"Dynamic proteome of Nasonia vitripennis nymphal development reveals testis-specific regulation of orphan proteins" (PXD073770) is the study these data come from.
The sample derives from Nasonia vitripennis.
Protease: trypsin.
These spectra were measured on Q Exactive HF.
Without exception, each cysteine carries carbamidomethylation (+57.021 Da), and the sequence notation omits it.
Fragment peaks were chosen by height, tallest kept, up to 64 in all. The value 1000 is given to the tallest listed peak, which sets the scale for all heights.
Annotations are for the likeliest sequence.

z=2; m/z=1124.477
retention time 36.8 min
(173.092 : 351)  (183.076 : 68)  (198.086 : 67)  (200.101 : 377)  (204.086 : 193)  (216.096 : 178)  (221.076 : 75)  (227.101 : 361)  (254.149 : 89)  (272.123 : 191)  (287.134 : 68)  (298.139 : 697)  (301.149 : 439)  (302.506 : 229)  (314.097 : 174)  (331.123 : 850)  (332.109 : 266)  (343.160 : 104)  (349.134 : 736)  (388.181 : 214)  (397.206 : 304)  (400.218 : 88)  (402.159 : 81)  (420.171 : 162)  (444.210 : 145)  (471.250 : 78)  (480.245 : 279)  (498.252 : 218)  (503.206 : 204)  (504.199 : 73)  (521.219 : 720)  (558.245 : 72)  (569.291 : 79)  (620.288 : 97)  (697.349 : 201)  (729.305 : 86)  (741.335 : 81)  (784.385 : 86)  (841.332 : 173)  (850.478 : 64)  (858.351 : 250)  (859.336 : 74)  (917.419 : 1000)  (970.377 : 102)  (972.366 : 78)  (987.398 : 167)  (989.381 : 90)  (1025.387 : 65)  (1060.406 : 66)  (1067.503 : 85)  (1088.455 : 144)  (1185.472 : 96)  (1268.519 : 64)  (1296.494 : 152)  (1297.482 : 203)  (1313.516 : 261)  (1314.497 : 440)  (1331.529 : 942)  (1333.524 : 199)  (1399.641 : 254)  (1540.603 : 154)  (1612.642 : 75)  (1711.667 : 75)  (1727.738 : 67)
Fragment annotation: 221.076 (y2 +SD); 349.134 (y3 +Q); 420.171 (y4 +A); 521.219 (y5 +T); 620.288 (y6 +V); 917.419 (y9 +PEA); 272.123 (b3 +AAE); 343.160 (b4 +A); 444.210 (b5 +T); 558.245 (b6 +N); 858.351 (b9 +GNE); 987.398 (b10 +E); 1088.455 (b11 +T); 1331.529 (b13 +NE); 1727.738 (b17); 331.123 (y3-H2O); 332.109 (y3-NH3); 402.159 (y4-H2O); 503.206 (y5-H2O); 841.332 (b9-NH3); 970.377 (b10-NH3); 1185.472 (b12-NH3); 1313.516 (b13-H2O); 1314.497 (b13-NH3); 1540.603 (b15-NH3); 173.092 (AT internal); 198.086 (TN-H2O internal); 200.101 (AQ internal); 216.096 (TN internal); 227.101 (EP internal); 287.134 (ATN internal); 298.139 (PEA internal); 301.149 (TAQ internal); 388.181 (TAQS internal); 397.206 (PEAV internal); 400.218 (VTAQ internal); 498.252 (PEAVT internal); 569.291 (PEAVTA internal)
Proposed sequence: AAEATNGNEETNEPEAVTAQSD
ID confidence: very high, 99%
Mods: none; Elemental formula: C88H138N26O43; Monoisotopic mass: 2246.9411 Da; Bonds covered: 13 of 21; Protein match: Uncharacterized protein (100117084, A0A7M7QRM4); Protein positions: 250-271; Protein's organism: Nasonia vitripennis; Measured neutral mass: 2246.939 Da; Order not fixed by the main ion series: A1-E3, G7-E9, N12-E13, P14-A16, S21-D22